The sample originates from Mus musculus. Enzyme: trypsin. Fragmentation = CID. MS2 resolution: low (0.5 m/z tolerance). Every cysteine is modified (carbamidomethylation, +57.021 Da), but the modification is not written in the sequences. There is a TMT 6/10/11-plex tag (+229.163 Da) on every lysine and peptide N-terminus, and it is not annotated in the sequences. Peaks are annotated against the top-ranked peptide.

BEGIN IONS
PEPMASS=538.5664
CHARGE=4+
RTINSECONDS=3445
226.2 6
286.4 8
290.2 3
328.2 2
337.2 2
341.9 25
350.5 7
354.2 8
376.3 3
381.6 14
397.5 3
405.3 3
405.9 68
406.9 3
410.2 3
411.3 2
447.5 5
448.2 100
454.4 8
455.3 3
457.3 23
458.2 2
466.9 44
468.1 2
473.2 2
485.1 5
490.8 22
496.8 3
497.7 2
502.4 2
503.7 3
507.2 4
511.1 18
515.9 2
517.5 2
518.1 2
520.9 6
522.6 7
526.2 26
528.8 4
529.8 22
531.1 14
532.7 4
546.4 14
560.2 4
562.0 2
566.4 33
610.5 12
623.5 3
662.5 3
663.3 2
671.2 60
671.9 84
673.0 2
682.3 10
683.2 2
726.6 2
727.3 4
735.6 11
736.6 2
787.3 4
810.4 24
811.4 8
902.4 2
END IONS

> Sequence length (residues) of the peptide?
Length: 15 residues.

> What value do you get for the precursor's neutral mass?
That works out to 2150.236 Da: (m/z − 1.00728) × 4.

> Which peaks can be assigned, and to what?
* 376.3 = y1 +K
* 466.9 = y6 2+
* 531.1 = y7 2+ +Q
* 566.4 = y8 2+ +A
* 671.9 = y10 2+ +PL
* 448.2 = y10 3+
* 735.6 = y11 2+ +Q
* 490.8 = y11 3+
* 457.3 = b2 +VQ
* 682.3 = b4 +PQ
* 341.9 = b4 2+
* 810.4 = b5 +Q
* 405.9 = b5 2+
* 511.1 = b7 2+ +PL
* 546.4 = b8 2+ +A
* 526.2 = a3
* 354.2 = y4 2+ or y7 3+
* 610.5 = b9 2+ or y3
* 458.2 = b2 13C
* 683.2 = b4 13C
* 811.4 = b5 13C

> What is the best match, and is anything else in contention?
VQPQQPLAQPQPPHK
Confidence: 0.99
Other possibilities: nothing close